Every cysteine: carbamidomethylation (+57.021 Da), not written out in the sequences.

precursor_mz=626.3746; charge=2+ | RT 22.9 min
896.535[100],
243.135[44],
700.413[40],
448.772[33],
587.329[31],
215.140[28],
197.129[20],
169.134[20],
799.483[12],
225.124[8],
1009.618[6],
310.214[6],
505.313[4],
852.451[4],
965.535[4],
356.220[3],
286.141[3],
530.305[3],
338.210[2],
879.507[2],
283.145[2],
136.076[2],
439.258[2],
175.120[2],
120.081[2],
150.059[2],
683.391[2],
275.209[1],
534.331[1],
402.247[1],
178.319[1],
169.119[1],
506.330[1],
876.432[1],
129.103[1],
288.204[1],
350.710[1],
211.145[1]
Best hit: ELLPVIGQNLR
Assignment confidence: confident
Alternatives: -
PTMs: none
Chemical formula: C56H98N16O16
Error: -0.0 ppm
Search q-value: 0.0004
Source protein: Protein HIRA (HIRA, P54198)
Position in protein: 989-999
Precursor neutral mass: 1250.735 Da
Order taken from the database: E1-L2
Explained peaks: 169.134 is internal PV-28 | 175.120 is y1 | 197.129 is internal PV | 211.145 is internal LP | 215.140 is a2 | 225.124 is b2-18 | 243.135 is b2 | 288.204 is y2 | 310.214 is internal LPV | 338.210 is b3-18 | 350.710 is y6^2+ | 356.220 is b3 | 402.247 is y3 | 448.772 is y8^2+ | 505.313 is y9^2+ | 530.305 is y4 | 534.331 is b5-18 | 587.329 is y5 | 683.391 is y6-17 | 700.413 is y6 | 799.483 is y7 | 879.507 is y8-17 | 896.535 is y8 | 1009.618 is y9

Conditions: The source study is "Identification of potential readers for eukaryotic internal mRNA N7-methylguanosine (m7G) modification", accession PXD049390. Sample origin: Homo sapiens. Sample conditions: strain: HepG2; material: cell lysate; extract: biotinylated RNA probe streptavidin pull-down; fraction: gel band 03. The peptides result from digestion with trypsin. The instrument in this experiment was Orbitrap Fusion Lumos.